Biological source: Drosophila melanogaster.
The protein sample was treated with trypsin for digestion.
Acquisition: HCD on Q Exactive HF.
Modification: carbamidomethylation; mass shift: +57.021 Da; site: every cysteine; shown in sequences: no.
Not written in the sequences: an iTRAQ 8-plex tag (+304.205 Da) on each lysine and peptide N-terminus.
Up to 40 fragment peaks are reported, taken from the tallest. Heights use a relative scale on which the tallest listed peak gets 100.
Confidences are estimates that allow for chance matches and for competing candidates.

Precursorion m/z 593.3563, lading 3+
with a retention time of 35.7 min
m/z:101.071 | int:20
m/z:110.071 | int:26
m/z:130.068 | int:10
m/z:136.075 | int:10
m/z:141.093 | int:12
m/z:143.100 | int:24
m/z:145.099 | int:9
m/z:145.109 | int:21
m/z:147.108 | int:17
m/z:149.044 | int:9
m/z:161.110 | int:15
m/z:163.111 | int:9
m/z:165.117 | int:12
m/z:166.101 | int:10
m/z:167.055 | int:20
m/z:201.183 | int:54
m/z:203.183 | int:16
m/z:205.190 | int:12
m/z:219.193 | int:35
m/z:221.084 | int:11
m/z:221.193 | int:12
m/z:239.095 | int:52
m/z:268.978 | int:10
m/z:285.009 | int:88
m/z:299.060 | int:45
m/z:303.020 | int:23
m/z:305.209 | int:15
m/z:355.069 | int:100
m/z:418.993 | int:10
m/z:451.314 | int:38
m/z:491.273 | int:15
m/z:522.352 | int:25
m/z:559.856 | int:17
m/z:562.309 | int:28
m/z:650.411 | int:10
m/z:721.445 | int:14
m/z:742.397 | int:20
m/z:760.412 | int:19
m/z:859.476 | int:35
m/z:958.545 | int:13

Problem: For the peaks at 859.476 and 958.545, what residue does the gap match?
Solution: That is a gap of 99.069, so it matches valine (V) (residue mass 99.068).

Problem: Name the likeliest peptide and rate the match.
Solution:
1. GEAPTVVVAQAK | firm

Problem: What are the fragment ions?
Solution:
imm Q: 101.071
tag ion: 305.209
y1: 451.314
b2: 491.273
y2: 522.352
b3: 562.309
y3: 650.411
y4: 721.445
b5-H2O: 742.397
b5: 760.412
b6: 859.476
b7: 958.545

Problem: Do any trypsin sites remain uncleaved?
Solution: No, none.

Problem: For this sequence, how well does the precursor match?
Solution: The error is -5.0 ppm, given a calculated m/z of 593.3592.

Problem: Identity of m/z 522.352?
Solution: Peak at m/z 522.352, assigned y2: the last 2 residues (AK), charge 1+.